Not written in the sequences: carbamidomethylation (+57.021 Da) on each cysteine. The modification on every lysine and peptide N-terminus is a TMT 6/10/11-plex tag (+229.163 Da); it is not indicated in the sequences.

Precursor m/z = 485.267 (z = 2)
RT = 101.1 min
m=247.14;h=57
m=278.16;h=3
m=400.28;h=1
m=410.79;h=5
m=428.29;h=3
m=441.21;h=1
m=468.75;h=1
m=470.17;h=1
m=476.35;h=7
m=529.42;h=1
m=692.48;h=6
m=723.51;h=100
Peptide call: LGPPEPM
Probability correct: 55%
Lower-ranked matches: another sequence or form (45%)
Observed mass: 968.519 Da
Peak assignments: 247.14 -> y(2)+, 400.28 -> b(2)+, 476.35 -> precursor-H2O++, 723.51 -> b(5)+

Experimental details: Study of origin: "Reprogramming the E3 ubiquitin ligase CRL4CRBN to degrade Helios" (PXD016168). The biological source of the sample is Homo sapiens. Recorded for this sample: run type: fraction series; strain: Jurkat; material: cells; health: T-cell acute lymphoblastic leukemia cell line; time: 4 hours; tmt channels: vehicle (DMSO) x3, ALV1 1 µM, ALV2 1 µM; fraction: 21. Digested with trypsin. Fragment spectra were generated by CID and measured on Orbitrap Fusion Lumos. Fragment tolerance: 0.5 m/z.